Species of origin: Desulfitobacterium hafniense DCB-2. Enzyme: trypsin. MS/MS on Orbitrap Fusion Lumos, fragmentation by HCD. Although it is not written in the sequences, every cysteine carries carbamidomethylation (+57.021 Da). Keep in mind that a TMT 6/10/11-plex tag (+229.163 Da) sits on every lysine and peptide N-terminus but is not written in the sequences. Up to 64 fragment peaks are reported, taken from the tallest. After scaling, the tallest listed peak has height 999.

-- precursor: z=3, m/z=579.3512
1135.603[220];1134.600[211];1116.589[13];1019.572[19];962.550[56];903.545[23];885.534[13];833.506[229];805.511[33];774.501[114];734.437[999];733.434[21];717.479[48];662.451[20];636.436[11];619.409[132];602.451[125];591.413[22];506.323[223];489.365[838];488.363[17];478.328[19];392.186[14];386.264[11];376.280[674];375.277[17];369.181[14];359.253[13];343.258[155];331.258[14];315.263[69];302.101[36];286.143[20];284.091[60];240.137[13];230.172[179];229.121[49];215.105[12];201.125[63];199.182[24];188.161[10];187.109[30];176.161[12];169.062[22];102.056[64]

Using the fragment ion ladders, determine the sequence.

For the precursor at m/z 579.3512 in charge state 3+, the neutral mass is 1735.032 Da.

y series | from C-terminus | start H2O + H+ (19.018):
y1 376.280: +357.262 = K(+229.16)
y2 489.365: +113.085 = L/I
y3 602.451: +113.086 = L/I
y4 717.479: +115.028 = D
y5 774.501: +57.022 = G
y6 903.545: +129.044 = E
Intact peptide (MH+) less the final y ion: 832.49 = a gap (residues unknown)

Series: b; read from: N-terminus; start: a proton (1.007):
b1 343.258: +342.251 = L/I with the terminal +229.16
b2 506.323: +163.065 = Y
b3 619.409: +113.086 = L/I
b4 734.437: +115.028 = D
b5 833.506: +99.069 = V
b6 962.550: +129.044 = E
b7 1019.572: +57.022 = G
b8 1134.600: +115.028 = D
The last b ion falls 583.43 short of MH+ minus water, which corresponds to a gap (residues unknown)

The matching sequence is IYLDVEGDIIK, which has a calculated mass of 1735.017 Da. These steps cannot tell L from I.

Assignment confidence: secure, 99%
Annotated peaks: 376.28 y1, 489.37 y2, 602.45 y3, 717.48 y4, 774.50 y5, 903.55 y6, 343.26 b1, 506.32 b2, 619.41 b3, 734.44 b4, 833.51 b5, 962.55 b6, 1019.57 b7, 1134.60 b8, 359.25 y1-NH3, 885.53 y6-H2O, 1116.59 b8-H2O, 315.26 a1, 478.33 a2, 591.41 a3, 805.51 a5, 187.11 internal-DV-CO, 201.13 internal-LD-CO, 215.11 internal-DV, 229.12 internal-LD, 284.09 internal-EGD-H2O, 286.14 internal-VEG, 302.10 internal-EGD, 392.19 internal-YLD, 102.06 immonium E, 230.17 whole tag, 1135.60 b8 isotope